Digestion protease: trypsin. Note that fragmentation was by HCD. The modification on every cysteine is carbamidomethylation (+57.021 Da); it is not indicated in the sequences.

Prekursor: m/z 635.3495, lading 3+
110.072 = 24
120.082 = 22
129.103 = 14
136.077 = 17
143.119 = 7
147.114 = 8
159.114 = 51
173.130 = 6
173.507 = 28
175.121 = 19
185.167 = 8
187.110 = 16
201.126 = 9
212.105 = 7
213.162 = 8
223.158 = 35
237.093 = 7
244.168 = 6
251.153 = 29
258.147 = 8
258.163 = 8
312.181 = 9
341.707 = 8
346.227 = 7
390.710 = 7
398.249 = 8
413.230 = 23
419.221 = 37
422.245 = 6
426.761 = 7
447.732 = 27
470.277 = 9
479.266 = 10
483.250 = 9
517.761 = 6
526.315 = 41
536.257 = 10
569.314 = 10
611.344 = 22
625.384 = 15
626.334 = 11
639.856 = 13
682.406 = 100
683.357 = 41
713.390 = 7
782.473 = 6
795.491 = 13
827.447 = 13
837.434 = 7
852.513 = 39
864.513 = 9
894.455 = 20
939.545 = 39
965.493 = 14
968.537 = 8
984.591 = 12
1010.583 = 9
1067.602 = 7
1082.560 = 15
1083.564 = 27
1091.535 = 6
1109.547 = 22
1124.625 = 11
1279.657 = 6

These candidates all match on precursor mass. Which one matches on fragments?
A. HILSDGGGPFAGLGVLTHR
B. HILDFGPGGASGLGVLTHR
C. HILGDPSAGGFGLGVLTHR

Select B (HILDFGPGGASGLGVLTHR).

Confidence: 0.99
Peaks accounted for: y1 (175.121) | y2 (312.181) | y3 (413.230) | y4 (526.315) | y5 (625.384) | y6 (682.406) | y6++ (341.707) | y7 (795.491) | y7++ (398.249) | y8 (852.513) | y8++ (426.761) | y9 (939.545) | y9++ (470.277) | y10 (1010.583) | y11 (1067.602) | y12 (1124.625) | y13++ (611.344) | y14++ (639.856) | y15++ (713.390) | y17++ (827.447) | b2 (251.153) | b4 (479.266) | b5 (626.334) | b6 (683.357) | b7++ (390.710) | b8 (837.434) | b8++ (419.221) | b9 (894.455) | b9++ (447.732) | b10 (965.493) | b10++ (483.250) | b12 (1109.547) | b14 (1279.657) | b3-H2O (346.227) | b11-H2O++ (517.761) | b12-H2O (1091.535) | a2 (223.158) | int(VL-CO) (185.167) | int(GPG) (212.105) | int(VL) (213.162) | int(SGL) (258.147) | imm H (110.072) | imm F (120.082)